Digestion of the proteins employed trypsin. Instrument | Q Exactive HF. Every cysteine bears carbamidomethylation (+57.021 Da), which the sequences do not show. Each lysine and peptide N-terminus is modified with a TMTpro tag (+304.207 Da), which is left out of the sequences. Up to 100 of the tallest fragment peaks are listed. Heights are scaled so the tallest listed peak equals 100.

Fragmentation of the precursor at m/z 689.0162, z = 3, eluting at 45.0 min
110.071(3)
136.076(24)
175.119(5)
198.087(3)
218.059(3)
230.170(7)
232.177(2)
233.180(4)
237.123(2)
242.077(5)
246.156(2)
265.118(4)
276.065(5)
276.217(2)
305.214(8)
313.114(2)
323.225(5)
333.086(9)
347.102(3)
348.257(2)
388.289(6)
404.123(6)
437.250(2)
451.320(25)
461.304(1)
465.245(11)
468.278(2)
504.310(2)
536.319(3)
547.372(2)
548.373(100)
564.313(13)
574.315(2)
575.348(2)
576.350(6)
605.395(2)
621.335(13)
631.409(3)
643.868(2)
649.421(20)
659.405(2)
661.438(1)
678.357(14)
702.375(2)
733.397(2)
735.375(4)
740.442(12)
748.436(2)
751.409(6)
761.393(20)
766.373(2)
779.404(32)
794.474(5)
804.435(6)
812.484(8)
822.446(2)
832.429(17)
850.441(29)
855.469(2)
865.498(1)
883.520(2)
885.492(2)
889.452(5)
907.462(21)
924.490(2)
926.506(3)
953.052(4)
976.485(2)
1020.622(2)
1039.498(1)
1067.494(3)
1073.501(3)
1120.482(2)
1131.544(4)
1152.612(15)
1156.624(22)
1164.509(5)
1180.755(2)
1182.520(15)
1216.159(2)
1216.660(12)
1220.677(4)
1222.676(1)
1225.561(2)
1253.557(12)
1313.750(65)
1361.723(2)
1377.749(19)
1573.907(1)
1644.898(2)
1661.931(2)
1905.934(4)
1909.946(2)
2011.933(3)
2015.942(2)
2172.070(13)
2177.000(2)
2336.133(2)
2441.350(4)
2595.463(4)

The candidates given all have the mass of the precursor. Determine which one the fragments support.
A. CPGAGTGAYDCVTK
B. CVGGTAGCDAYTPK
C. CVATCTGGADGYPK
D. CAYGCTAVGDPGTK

Chosen: B (CVGGTAGCDAYTPK).

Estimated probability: 0.99
Peak identities: 136.076 immonium Y | 218.059 internal GC | 237.123 internal YT-CO | 265.118 internal YT | 276.065 internal CD | 305.214 tag ion | 333.086 internal GCD | 347.102 internal CDA | 404.123 internal AGCD | 437.250 a1 | 451.320 y1 | 465.245 b1 | 536.319 a2 | 548.373 y2 | 564.313 b2 | 621.335 b3 | 631.409 y3-H2O | 649.421 y3 | 678.357 b4 | 751.409 a5 | 761.393 b5-H2O | 779.404 b5 | 794.474 y4-H2O | 812.484 y4 | 822.446 a6 | 832.429 b6-H2O | 850.441 b6 | 883.520 y5 | 889.452 b7-H2O | 907.462 b7 | 1039.498 a8 | 1067.494 b8 | 1164.509 b9-H2O | 1182.520 b9 | 1225.561 a10 | 1253.557 b10
Probable second peptide in the scan: M[Oxidation]ADGAPLAGVR, charge 2, m/z 689.38; its peaks: 175.119 y1 | 740.442 y8 | 766.373 b5 | 855.469 y9 | 926.506 y10